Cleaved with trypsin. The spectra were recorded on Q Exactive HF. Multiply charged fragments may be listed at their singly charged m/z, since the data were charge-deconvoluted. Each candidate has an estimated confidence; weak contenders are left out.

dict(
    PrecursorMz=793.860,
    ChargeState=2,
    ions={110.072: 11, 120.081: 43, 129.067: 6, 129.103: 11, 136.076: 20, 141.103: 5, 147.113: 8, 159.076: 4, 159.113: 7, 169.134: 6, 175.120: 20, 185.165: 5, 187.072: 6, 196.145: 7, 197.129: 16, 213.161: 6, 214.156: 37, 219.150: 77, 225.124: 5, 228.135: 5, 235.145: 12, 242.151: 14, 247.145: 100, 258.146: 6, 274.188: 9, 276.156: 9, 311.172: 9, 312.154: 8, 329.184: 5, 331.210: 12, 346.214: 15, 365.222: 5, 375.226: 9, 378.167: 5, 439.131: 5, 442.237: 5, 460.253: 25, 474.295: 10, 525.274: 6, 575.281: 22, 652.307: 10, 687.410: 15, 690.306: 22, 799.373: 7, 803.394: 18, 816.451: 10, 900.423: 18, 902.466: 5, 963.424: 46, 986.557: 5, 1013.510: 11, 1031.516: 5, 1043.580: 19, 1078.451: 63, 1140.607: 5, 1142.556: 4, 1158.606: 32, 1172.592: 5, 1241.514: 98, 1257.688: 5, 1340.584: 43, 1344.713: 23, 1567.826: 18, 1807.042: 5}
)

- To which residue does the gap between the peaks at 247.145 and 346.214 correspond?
  The gap is 99.069, which matches valine (V), residue mass 99.068.

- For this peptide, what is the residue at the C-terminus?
  Arginine, written R.

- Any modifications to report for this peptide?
  Yes, this peptide has carbamidomethylation on C6.

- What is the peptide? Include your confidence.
  VFVYDC(+57.02)LDDEGVR
Chance of being right: 99%
Next best: none

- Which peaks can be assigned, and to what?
  120.081 = imm(F); 136.076 = imm(Y); 159.076 = internal EG-CO; 175.120 = y1; 187.072 = internal EG; 219.150 = a2; 247.145 = b2; 274.188 = y2; 331.210 = y3; 346.214 = b3; 378.167 = internal VYD; 439.131 = internal YDC(+57.02); 460.253 = y4; 575.281 = y5; 690.306 = y6; 803.394 = y7; 963.424 = y8; 1078.451 = y9; 1241.514 = y10; 1340.584 = y11

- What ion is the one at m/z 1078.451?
  m/z 1078.451 is y9: the last 9 residues (DCLDDEGVR), charge 1+.

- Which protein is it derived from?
  Peptide deformylase (def1, A0ABY3YYM1), residues 93 to 105.

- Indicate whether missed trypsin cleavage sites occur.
  Count: 0.

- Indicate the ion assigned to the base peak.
  m/z 247.145 is assigned as b2, that is, the first 2 residues (VF), charge 1+.